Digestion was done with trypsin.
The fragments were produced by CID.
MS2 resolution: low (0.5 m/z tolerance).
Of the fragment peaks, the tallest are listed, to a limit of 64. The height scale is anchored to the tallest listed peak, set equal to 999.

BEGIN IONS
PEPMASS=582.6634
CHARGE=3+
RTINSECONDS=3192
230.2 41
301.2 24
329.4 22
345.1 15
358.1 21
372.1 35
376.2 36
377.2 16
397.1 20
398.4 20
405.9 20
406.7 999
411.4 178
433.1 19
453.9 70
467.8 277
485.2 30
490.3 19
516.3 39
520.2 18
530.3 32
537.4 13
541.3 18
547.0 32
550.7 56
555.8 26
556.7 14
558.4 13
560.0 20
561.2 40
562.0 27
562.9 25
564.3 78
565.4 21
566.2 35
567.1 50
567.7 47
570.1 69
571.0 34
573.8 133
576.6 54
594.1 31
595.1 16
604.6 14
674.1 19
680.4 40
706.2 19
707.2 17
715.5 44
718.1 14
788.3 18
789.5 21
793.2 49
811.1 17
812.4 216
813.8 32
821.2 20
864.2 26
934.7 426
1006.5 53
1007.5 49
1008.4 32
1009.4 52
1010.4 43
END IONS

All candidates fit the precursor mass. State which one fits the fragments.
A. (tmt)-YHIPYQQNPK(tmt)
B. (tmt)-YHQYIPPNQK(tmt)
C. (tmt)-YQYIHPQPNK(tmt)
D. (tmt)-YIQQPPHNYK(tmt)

B, (tmt)-YHQYIPPNQK(tmt).

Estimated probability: 99%
Assigned peaks: 376.2 -> y1+, 715.5 -> y4+, 812.4 -> y5+, 406.7 -> y5++, 530.3 -> b2+, 411.4 -> b4++, 934.7 -> b5+, 467.8 -> b5++, 516.3 -> b6++